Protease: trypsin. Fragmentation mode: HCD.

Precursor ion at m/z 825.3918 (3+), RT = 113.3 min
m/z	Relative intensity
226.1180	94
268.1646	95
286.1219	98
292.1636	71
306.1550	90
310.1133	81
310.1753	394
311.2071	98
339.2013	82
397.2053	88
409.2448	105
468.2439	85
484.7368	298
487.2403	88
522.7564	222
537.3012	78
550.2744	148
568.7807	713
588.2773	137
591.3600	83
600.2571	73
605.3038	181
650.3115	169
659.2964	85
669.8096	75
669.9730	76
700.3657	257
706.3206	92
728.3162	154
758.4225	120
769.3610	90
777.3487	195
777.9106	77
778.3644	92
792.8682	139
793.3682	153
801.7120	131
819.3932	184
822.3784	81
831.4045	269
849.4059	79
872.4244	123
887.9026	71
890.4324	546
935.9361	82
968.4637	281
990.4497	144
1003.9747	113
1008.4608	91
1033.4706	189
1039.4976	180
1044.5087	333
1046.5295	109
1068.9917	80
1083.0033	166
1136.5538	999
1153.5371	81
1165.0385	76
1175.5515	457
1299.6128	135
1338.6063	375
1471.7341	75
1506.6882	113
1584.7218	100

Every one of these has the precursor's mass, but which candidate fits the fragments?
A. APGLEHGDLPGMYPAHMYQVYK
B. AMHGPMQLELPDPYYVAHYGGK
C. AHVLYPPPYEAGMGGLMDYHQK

Answer: A, APGLEHGDLPGMYPAHMYQVYK. b and y ions with a match: 34 for A, 2 for B and 0 for C.

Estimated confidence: 99%
Peak identities:
  226.1180 b3
  268.1646 int PGL
  286.1219 int PGM
  292.1636 y2-H2O
  306.1550 int PAH
  310.1133 int HGD
  310.1753 y2
  311.2071 a4
  339.2013 b4
  397.2053 int PGLE
  409.2448 y3
  468.2439 b5
  484.7368 y7²⁺
  522.7564 b11²⁺
  537.3012 y4
  568.7807 y9²⁺
  588.2773 b12²⁺
  600.2571 int PAHMY
  605.3038 b6
  650.3115 y10²⁺
  669.8096 b13²⁺
  700.3657 y5
  728.3162 int PAHMYQ
  769.3610 y20³⁺
  777.3487 b8
  792.8682 y13²⁺
  793.3682 y13²⁺ 13C
  801.7120 y21³⁺
  819.3932 precursor-H2O³⁺
  822.3784 b16²⁺
  831.4045 y6
  849.4059 y14²⁺
  872.4244 b9-H2O
  887.9026 b17²⁺
  890.4324 b9
  968.4637 y7
  1003.9747 y17²⁺
  1033.4706 b19²⁺
  1039.4976 y8
  1044.5087 b11
  1083.0033 b20²⁺
  1136.5538 y9
  1153.5371 y20²⁺
  1175.5515 b12
  1299.6128 y10
  1338.6063 b13
  1506.6882 b15
  1584.7218 y13